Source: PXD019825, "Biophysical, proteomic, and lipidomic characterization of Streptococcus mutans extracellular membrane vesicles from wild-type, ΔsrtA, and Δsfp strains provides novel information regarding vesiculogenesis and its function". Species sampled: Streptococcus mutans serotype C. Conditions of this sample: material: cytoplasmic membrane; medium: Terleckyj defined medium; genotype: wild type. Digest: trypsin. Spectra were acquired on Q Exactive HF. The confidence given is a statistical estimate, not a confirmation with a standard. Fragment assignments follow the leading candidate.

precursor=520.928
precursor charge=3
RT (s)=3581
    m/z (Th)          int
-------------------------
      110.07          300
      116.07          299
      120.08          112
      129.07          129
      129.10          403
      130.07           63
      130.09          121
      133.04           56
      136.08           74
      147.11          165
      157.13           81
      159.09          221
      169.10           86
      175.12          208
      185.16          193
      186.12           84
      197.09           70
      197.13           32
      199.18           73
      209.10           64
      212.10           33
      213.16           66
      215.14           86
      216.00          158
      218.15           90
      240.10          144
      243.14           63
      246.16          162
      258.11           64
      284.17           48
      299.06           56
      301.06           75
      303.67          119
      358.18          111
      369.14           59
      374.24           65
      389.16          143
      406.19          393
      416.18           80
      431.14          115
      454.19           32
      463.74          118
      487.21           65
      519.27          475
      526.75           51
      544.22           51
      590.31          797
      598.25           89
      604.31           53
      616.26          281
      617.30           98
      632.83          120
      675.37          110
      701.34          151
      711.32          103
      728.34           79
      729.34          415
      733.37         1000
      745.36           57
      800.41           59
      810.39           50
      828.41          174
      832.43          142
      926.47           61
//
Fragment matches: immonium C(cam) = 133.04, b2-NH3 = 169.10, y1 = 175.12, internal LV-CO = 185.16, b2 = 186.12, internal LV = 213.16, internal EL-CO = 215.14, internal EL = 243.14, y2 = 246.16, y6-H2O++ = 358.18, y3-NH3 = 389.16, y3 = 406.19, b4 = 416.18, internal DDAE = 431.14, b5 = 487.21, y4 = 519.27, y5 = 590.31, b6-H2O = 598.25, b6 = 616.26, a7 = 701.34, b7-H2O = 711.32, b7 = 729.34, y6 = 733.37, a8 = 800.41, b8-H2O = 810.39, b8 = 828.41, y7 = 832.43
Leading candidate: GKDDAELVE(me)ALC(cam)AR
Estimated confidence: 90%
Next best: none
Mods: methylation on E9 and carbamidomethylation on C12; Chemical formula: C64H109N19O24S; Theoretical neutral mass: 1559.7614 Da; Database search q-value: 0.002; Observed mass: 1559.762 Da